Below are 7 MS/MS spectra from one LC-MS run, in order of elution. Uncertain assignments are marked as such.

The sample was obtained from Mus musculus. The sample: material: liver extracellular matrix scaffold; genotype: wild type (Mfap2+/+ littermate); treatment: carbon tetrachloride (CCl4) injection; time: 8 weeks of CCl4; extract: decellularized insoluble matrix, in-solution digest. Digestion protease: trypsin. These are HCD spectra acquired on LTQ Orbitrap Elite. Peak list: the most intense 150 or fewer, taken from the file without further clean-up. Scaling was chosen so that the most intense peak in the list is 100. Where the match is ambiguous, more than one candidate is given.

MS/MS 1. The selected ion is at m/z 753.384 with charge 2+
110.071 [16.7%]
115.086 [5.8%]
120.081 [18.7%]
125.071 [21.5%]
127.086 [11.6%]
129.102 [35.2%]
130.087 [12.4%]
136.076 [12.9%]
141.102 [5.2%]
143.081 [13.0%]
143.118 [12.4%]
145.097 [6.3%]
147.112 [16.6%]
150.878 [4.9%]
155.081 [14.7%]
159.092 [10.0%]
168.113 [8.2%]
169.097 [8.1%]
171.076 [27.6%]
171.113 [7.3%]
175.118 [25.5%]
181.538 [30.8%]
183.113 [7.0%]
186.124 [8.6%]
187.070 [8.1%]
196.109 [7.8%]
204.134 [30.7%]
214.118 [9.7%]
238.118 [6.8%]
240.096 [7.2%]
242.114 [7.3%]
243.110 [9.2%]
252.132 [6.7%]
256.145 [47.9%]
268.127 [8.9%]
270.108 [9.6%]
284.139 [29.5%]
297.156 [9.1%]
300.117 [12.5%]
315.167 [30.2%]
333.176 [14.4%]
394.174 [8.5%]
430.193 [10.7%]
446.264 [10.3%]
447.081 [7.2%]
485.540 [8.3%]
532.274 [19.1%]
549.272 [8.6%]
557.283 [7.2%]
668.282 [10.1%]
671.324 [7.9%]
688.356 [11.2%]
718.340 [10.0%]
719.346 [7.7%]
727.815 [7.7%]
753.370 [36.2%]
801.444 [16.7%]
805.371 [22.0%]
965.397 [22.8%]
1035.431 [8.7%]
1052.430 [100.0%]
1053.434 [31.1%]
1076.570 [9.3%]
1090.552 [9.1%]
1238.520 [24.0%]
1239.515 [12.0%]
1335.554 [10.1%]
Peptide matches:
#1 [Formyl]-KGTDFQLNQLEGK - medium
#2 K[Formyl]GTDFQLNQLEGK - very low
#3 KGT[Formyl]DFQLNQLEGK - very low
Assigned peaks for the leading candidate: 147.112 = y1, 204.134 = y2, 333.176 = y3, 446.264 = y4, 688.356 = y6, 801.444 = y7, 1076.570 = y9, 214.118 = b2, 315.167 = b3, 430.193 = b4, 130.087 = y1-NH3, 196.109 = b2-H2O, 297.156 = b3-H2O, 129.102 = a1, 186.124 = a2, 120.081 = immonium F

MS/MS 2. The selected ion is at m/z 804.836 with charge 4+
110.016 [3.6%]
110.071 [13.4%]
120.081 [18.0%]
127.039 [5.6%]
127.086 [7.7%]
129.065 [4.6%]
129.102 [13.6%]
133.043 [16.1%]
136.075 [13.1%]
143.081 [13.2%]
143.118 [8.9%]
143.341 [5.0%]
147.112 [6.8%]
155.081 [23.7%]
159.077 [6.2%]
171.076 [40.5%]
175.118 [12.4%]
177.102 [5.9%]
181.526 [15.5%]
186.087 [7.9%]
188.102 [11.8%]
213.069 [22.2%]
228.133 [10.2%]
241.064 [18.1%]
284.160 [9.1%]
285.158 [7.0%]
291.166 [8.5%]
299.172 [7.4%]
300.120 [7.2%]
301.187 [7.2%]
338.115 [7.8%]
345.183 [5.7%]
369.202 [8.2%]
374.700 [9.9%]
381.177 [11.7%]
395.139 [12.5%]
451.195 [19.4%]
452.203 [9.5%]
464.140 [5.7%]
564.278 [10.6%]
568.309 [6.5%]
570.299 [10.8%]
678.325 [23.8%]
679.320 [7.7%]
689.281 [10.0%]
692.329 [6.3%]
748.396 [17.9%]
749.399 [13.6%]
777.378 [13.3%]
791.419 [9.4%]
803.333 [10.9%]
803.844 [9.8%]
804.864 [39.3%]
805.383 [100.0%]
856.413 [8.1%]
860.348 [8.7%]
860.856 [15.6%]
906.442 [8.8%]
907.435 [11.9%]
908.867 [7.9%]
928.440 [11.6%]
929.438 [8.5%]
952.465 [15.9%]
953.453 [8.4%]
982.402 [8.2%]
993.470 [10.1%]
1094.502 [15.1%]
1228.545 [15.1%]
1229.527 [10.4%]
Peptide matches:
#1 C[Pyro-carbamidomethyl]PPGFTQHHTAC[Carbamidomethyl]IDNNEC[Carbamidomethyl]TSDINLC[Carbamidomethyl]GSK - medium
Assigned peaks: 147.112 = y1, 291.166 = y3, 451.195 = y4, 564.278 = y5, 678.325 = y6, 791.419 = y7, 906.442 = y8, 993.470 = y9, 1094.502 = y10, 241.064 = b2, 338.115 = b3, 395.139 = b4, 689.281 = b12(2+), 860.348 = b15(2+), 129.102 = y1-H2O, 908.867 = b16-NH3(2+), 213.069 = a2, 110.071 = immonium H, 120.081 = immonium F, 133.043 = immonium C(cam), 452.203 = y4 M+1, 860.856 = b15(2+) M+1

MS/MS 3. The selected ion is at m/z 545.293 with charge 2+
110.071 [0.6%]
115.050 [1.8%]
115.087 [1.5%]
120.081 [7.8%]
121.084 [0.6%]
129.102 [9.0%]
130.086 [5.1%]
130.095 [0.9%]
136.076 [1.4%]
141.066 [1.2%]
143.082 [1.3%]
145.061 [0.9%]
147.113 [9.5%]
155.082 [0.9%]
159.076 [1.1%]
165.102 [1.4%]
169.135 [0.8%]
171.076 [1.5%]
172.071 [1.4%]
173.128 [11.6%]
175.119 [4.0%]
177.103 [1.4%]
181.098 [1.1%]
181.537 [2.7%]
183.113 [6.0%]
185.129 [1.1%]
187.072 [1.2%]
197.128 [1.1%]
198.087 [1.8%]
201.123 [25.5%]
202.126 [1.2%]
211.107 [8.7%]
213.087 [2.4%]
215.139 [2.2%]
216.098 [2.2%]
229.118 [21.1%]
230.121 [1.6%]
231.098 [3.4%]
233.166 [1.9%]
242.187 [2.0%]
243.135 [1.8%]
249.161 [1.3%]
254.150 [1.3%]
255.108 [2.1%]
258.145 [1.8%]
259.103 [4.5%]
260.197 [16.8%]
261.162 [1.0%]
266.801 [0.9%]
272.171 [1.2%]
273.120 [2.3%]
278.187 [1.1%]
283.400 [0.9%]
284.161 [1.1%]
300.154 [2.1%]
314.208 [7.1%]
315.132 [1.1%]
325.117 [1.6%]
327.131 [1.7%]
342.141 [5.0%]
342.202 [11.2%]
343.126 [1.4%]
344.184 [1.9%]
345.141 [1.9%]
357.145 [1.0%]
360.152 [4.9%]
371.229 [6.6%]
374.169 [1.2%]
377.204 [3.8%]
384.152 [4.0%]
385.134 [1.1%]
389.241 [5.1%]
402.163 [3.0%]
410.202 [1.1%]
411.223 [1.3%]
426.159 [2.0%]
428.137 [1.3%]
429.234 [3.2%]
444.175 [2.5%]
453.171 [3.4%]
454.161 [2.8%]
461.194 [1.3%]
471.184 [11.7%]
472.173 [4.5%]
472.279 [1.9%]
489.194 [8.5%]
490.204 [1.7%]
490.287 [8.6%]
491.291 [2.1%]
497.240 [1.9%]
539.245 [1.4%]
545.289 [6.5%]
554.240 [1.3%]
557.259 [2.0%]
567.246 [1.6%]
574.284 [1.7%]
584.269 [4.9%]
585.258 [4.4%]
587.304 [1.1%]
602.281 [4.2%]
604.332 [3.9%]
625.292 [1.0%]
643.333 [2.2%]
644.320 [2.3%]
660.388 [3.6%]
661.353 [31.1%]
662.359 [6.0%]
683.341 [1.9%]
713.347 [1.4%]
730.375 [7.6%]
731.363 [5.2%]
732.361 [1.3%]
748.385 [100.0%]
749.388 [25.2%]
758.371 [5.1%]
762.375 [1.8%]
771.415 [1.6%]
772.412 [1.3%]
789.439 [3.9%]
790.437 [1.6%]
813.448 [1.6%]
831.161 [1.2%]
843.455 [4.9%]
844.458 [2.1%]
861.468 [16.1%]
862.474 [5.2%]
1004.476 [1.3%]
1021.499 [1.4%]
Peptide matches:
#1 [Formyl]-LSLSGSAEGLK - medium
Assigned peaks: 147.113 = y1, 260.197 = y2, 604.332 = y6, 661.353 = y7, 748.385 = y8, 861.468 = y9, 229.118 = b2, 342.202 = b3, 429.234 = b4, 644.320 = b7, 129.102 = y1-H2O, 130.086 = y1-NH3, 242.187 = y2-H2O, 587.304 = y6-NH3, 730.375 = y8-H2O, 731.363 = y8-NH3, 843.455 = y9-H2O, 211.107 = b2-H2O, 411.223 = b4-H2O, 201.123 = a2, 314.208 = a3, 141.066 = SA-H2O internal, 145.061 = SG internal, 159.076 = SA internal, 187.072 = EG internal, 198.087 = GSA-H2O internal, 216.098 = GSA internal, 258.145 = LSG internal, 300.154 = EGL internal, 345.141 = GSAE internal, 202.126 = a2 M+1, 230.121 = b2 M+1, 662.359 = y7 M+1, 732.361 = y8-NH3 M+1, 749.388 = y8 M+1, 844.458 = y9-H2O M+1, 862.474 = y9 M+1

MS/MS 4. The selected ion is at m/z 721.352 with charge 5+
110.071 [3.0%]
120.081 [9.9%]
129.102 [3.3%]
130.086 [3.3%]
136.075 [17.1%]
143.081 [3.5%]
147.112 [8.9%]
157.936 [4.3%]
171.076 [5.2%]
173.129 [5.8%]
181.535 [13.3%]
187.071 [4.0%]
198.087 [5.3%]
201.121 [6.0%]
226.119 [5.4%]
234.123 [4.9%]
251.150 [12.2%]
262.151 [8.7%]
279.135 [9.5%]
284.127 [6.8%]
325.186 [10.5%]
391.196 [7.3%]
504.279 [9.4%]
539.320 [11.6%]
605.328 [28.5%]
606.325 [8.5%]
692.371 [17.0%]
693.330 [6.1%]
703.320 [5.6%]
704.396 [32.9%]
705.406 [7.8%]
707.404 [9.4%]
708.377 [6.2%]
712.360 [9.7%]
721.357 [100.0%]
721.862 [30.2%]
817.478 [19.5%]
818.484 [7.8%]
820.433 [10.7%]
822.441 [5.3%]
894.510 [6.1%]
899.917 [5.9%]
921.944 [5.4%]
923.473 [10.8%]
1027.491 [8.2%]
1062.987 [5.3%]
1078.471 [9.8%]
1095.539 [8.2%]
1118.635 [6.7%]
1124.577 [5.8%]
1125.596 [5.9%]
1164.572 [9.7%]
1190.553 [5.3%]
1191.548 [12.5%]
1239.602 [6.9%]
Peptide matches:
#1 IPQVTPADSGEYVC[Carbamidomethyl]HVSN[Deamidated]GAGSQETSLIVTIESR - fairly high
Intensity explained: 54%
Taxon: Mus musculus
Assigned peaks: 262.151 = y2, 391.196 = y3, 504.279 = y4, 605.328 = y5, 704.396 = y6, 817.478 = y7, 1118.635 = y10, 539.320 = b5, 707.404 = b7, 822.441 = b8, 1095.539 = b11, 1164.572 = y22-NH3(2+), 721.357 = prec(5+), 187.071 = AD internal, 226.119 = PQ internal, 284.127 = PAD internal, 325.186 = PQV internal, 110.071 = immonium H, 136.075 = immonium Y, 705.406 = y6 M+1, 818.484 = y7 M+1

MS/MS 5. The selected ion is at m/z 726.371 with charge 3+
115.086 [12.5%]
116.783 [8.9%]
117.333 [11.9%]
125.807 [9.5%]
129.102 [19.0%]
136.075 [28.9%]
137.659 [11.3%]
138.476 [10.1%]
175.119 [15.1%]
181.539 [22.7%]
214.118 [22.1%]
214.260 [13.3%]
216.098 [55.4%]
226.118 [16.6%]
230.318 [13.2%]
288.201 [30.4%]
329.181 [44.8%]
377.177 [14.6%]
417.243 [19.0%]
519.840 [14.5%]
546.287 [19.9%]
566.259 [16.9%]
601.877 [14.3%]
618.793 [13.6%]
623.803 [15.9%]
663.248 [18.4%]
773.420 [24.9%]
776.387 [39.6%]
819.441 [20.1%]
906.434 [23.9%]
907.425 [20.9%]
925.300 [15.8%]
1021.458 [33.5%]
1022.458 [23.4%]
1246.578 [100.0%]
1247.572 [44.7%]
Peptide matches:
#1 TNLIVNYLPQNMTQ[Deamidated]EELR - fairly high
#2 TNLIVNYLPQN[Deamidated]MTQEELR - very low
Intensity explained: 63%
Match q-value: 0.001
Taxon: Mus musculus
Assigned peaks for the leading candidate: 175.119 = y1, 288.201 = y2, 417.243 = y3, 546.287 = y4, 776.387 = y6, 907.425 = y7, 1021.458 = y8, 1246.578 = y10, 216.098 = b2, 329.181 = b3, 566.259 = y9-H2O(2+), 214.118 = VN internal, 226.118 = PQ internal, 136.075 = immonium Y, 1022.458 = y8 M+1, 1247.572 = y10 M+1

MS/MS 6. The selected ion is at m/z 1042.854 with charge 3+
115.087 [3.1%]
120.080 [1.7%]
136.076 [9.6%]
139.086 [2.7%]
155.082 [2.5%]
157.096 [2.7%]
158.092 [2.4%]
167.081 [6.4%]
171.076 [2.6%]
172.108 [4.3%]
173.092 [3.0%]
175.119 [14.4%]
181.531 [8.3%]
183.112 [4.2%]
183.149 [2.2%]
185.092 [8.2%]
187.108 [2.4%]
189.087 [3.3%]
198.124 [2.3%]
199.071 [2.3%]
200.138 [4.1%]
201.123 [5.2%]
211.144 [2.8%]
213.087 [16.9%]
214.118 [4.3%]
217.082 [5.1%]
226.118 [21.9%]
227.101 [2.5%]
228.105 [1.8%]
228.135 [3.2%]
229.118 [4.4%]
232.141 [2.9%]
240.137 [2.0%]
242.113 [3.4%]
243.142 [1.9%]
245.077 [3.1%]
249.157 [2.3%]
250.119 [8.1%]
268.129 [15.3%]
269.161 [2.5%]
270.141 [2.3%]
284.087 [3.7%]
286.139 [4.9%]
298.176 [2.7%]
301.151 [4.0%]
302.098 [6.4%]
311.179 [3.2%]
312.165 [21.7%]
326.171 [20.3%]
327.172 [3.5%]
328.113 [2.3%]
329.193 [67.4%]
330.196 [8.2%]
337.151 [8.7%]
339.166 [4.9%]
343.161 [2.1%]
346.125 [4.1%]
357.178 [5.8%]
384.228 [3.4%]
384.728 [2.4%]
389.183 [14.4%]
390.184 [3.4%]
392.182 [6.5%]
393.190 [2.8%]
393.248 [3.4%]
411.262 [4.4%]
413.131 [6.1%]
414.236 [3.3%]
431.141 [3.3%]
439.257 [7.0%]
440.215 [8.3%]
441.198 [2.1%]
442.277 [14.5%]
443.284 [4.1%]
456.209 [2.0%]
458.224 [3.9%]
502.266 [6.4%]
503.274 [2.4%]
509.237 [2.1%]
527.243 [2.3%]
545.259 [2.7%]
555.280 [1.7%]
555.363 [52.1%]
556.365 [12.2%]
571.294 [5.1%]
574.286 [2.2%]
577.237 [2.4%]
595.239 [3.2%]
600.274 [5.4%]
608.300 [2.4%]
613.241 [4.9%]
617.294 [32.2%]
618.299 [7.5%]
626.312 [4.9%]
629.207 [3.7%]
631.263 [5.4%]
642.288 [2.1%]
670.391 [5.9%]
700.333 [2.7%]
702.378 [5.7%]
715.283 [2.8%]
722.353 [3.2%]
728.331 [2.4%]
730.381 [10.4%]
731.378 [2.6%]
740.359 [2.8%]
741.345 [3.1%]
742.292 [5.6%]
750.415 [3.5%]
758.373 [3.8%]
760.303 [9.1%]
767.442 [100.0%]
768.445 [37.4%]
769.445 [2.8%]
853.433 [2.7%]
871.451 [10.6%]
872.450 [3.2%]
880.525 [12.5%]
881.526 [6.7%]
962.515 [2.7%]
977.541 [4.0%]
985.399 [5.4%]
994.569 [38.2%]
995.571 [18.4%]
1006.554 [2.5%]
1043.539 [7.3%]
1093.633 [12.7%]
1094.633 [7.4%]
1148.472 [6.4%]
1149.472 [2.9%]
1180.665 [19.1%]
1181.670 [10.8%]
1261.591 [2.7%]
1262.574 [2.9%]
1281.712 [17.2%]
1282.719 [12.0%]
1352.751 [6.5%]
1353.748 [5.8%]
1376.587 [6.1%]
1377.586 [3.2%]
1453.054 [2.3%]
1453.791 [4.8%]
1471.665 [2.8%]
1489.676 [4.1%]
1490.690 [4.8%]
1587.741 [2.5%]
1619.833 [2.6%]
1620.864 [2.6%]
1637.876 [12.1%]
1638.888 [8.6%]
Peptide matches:
#1 LSEEGDEPQYLDLPSTATSVNIPDLLPGR - high
Intensity explained: 83%
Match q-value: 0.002
Taxon: Mus musculus
Cleavage: one end was not made by the enzyme
Assigned peaks: 175.119 = y1, 232.141 = y2, 329.193 = y3, 442.277 = y4, 555.363 = y5, 670.391 = y6, 767.442 = y7, 384.228 = y7(2+), 880.525 = y8, 994.569 = y9, 1093.633 = y10, 1180.665 = y11, 1281.712 = y12, 1352.751 = y13, 1453.791 = y14, 1637.876 = y16, 201.123 = b2, 631.263 = b6, 760.303 = b7, 985.399 = b9, 1148.472 = b10, 1376.587 = b12, 1489.676 = b13, 158.092 = y1-NH3, 312.165 = y3-NH3, 750.415 = y7-NH3, 977.541 = y9-NH3, 1620.864 = y16-NH3, 183.112 = b2-H2O, 441.198 = b4-H2O, 613.241 = b6-H2O, 742.292 = b7-H2O, 1471.665 = b13-H2O, 155.082 = PG internal, 157.096 = PS-CO internal, 167.081 = PS-H2O internal, 171.076 = ST-H2O internal, 173.092 = TA internal, 183.149 = LP-CO internal, 185.092 = PS internal, 187.108 = SV internal, 189.087 = ST internal, 198.124 = PQ-CO internal, 199.071 = SE-H2O internal, 200.138 = NI-CO internal, 211.144 = LP internal, 213.087 = PD internal, 214.118 = VN internal, 217.082 = SE internal, 226.118 = PQ internal, 227.101 = EP internal, 228.135 = NI internal, 229.118 = LD internal, 245.077 = DE internal, 268.129 = PST-H2O internal, 284.087 = EGD-H2O internal, 286.139 = PST internal, 298.176 = LPS internal, 301.151 = SVN internal, 302.098 = EGD internal, 326.171 = DLP internal, 328.113 = SEE-H2O internal, 346.125 = SEE internal, 357.178 = PSTA internal, 389.183 = PQY internal, 392.182 = YLD internal, 414.236 = SVNI internal, 431.141 = EEGD internal, 439.257 = LDLP internal, 440.215 = NIPD internal, 458.224 = PSTAT internal, 502.266 = PQYL internal, 545.259 = PSTATS internal, 617.294 = PQYLD internal, 730.381 = PQYLDL internal, 136.076 = immonium Y, 327.172 = DLP internal M+1, 330.196 = y3 M+1, 384.728 = y7(2+) M+1, 390.184 = PQY internal M+1, 443.284 = y4 M+1, 503.274 = PQYL internal M+1, 556.365 = y5 M+1, 618.299 = PQYLD internal M+1, 731.378 = PQYLDL internal M+1, 768.445 = y7 M+1, 769.445 = y7 M+2, 881.526 = y8 M+1, 995.571 = y9 M+1, 1094.633 = y10 M+1, 1149.472 = b10 M+1, 1181.670 = y11 M+1, 1282.719 = y12 M+1, 1353.748 = y13 M+1, 1377.586 = b12 M+1, 1490.690 = b13 M+1, 1638.888 = y16 M+1

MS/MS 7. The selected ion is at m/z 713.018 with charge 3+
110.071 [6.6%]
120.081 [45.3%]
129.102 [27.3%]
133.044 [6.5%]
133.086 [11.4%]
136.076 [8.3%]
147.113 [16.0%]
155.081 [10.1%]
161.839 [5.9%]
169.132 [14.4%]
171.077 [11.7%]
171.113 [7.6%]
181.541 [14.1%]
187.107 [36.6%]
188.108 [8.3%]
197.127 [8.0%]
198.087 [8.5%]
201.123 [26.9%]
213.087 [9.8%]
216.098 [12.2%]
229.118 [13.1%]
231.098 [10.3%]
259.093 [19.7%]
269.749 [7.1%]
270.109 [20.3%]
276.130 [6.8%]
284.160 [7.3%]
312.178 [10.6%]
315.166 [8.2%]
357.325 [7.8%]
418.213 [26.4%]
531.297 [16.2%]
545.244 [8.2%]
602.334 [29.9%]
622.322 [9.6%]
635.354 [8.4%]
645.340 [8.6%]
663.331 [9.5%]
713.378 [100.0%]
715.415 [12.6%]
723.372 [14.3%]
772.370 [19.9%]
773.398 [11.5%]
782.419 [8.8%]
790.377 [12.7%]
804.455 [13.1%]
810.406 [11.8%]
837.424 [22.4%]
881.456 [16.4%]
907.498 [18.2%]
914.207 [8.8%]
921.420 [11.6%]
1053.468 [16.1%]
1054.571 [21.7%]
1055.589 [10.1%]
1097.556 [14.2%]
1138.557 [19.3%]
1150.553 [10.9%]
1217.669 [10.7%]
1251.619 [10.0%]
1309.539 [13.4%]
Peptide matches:
#1 KADC[Carbamidomethyl]TITMADSDLLALMT[Dehydrated]GK - low
Assigned peaks: 147.113 = y1, 418.213 = y4, 531.297 = y5, 602.334 = y6, 715.415 = y7, 315.166 = b3, 790.377 = b7, 921.420 = b8, 1309.539 = b12, 129.102 = y1-H2O, 187.107 = y2-NH3, 772.370 = b7-H2O, 545.244 = b10-H2O(2+), 133.044 = immonium C(cam)